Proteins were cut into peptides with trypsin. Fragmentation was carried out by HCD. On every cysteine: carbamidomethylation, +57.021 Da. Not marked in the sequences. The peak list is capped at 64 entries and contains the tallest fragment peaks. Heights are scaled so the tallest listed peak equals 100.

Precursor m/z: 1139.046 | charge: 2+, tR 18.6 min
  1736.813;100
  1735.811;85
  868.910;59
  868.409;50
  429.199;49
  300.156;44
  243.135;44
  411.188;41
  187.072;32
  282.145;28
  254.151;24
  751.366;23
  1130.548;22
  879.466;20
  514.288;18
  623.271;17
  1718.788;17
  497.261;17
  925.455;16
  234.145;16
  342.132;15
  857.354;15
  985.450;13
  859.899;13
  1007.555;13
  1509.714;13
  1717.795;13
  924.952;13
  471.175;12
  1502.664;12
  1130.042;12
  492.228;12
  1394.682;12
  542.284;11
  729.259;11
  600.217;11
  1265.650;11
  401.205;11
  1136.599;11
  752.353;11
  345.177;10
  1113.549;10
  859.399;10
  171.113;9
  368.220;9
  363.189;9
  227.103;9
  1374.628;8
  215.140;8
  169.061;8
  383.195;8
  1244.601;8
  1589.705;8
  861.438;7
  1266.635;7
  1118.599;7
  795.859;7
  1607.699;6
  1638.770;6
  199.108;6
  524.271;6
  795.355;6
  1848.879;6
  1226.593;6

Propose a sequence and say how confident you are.
EGLELPEDEEEKKKMEESK
Certainty: near certain

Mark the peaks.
[(1736.81, "y14 iso1"), (1735.81, "y14"), (868.91, "y14^2 iso1"), (868.41, "y14^2"), (429.20, "b4"), (300.16, "b3"), (243.14, "internal LE"), (411.19, "b4-H2O"), (187.07, "b2"), (282.15, "b3-H2O"), (751.37, "y6"), (1130.55, "prec-H2O^2 iso1"), (879.47, "y7"), (514.29, "a5"), (623.27, "y5"), (1718.79, "y14-NH3"), (925.46, "y15^2 iso1"), (234.15, "y2"), (342.13, "internal PED"), (859.90, "y14-NH3^2"), (1007.56, "y8"), (1509.71, "y12"), (1717.80, "y14-H2O"), (924.95, "y15^2"), (471.18, "internal PEDE"), (1130.04, "prec-H2O^2"), (492.23, "y4"), (1394.68, "y11"), (542.28, "b5"), (729.26, "internal PEDEEE"), (600.22, "internal PEDEE"), (1265.65, "y10"), (401.21, "a4"), (1136.60, "y9"), (345.18, "y3-H2O"), (859.40, "y14-H2O^2"), (171.11, "internal GL"), (363.19, "y3"), (227.10, "internal PE"), (215.14, "internal LE-CO"), (169.06, "b2-H2O"), (1118.60, "y9-H2O"), (1638.77, "y13"), (199.11, "internal PE-CO"), (524.27, "b5-H2O"), (1848.88, "y15")]

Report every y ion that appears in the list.
y2, y3, y4, y5, y6, y7, y8, y9, y10, y11, y12, y13, y14 and y15.

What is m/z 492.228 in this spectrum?
The ion y4 accounts for m/z 492.228: the last 4 residues (EESK), charge 1+.

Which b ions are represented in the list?
b2, b3, b4 and b5.

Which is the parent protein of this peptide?
Heat shock protein HSP 90-beta (HSP90AB1, P08238), residues 539 to 557 (shared; other genes: 1).